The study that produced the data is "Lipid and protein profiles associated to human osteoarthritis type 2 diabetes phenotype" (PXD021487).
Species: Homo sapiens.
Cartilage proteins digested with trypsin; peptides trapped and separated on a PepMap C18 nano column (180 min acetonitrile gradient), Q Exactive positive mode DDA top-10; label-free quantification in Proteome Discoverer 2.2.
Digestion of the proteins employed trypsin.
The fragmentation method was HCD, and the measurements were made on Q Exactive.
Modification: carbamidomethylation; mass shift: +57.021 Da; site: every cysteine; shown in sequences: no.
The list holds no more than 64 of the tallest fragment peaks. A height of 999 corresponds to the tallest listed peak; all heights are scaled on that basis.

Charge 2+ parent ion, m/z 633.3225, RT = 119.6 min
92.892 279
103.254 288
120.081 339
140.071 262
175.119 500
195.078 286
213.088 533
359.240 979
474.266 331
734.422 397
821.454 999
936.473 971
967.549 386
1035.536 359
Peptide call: ETVDSFLDLAR (prob. 99%)
Modified residues: none; Molecular formula: C55H88N14O20; Calculated mass: 1264.6299 Da; Matched intensity: 78%; Backbone bonds with an ion: 7 of 10; From protein: Neutral amino acid transporter A (SLC1A4, P43007); Protein's organism: Homo sapiens; Residues whose order the peaks leave open: E1-T2, F6-L7, L9-A10
Fragment matches: 120.081 = imm F, 175.119 = y1, 213.088 = b2-H2O, 359.240 = y3, 474.266 = y4, 734.422 = y6, 821.454 = y7, 936.473 = y8, 1035.536 = y9